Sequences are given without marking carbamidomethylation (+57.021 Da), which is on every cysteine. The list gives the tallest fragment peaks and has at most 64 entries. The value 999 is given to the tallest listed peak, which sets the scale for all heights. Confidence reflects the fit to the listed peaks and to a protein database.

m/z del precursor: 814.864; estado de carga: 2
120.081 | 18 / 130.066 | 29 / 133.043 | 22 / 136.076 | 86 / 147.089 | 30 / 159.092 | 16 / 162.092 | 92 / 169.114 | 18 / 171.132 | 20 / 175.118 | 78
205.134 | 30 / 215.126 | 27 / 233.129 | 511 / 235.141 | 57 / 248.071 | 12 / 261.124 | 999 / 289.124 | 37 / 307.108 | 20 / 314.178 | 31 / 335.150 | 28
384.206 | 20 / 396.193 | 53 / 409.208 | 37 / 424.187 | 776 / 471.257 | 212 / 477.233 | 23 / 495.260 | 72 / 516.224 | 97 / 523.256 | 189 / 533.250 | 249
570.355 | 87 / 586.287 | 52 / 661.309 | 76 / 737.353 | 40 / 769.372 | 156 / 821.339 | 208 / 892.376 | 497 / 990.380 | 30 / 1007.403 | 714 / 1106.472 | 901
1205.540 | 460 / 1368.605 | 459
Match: (+26.02)-YAYVVDACQPTCR (confidence 85%)
Modifications: an acetaldehyde adduct on the N-terminus; Monoisotopic mass: 1627.7123 Da; Bond coverage: 10 of 12; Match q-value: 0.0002; Observed mass: 1627.713 Da; Order not shown by the fragments: Y1-A2, P10-T11
Fragment matches: b2 = 261.124; y9 = 1106.472; b3 = 424.187; y8 = 1007.403; a2 = 233.129; y7 = 892.376; y10 = 1205.540; y11 = 1368.605; y4 = 533.250; y6 = 821.339; b4 = 523.256; y4-NH3 = 516.224; a1 = 162.092; immonium Y = 136.076; y1 = 175.118; y5 = 661.309; a4 = 495.260; a3 = 396.193; b6 = 737.353; y8-NH3 = 990.380; y2 = 335.150; int. YVVD = 477.233; immonium C(cam) = 133.043

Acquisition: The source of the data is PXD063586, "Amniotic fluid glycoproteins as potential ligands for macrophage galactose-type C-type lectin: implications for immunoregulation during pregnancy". Source organism: Homo sapiens. Conditions of this sample: material: amniotic fluid. Cleavage enzyme: trypsin. The data come from Orbitrap Exploris 480.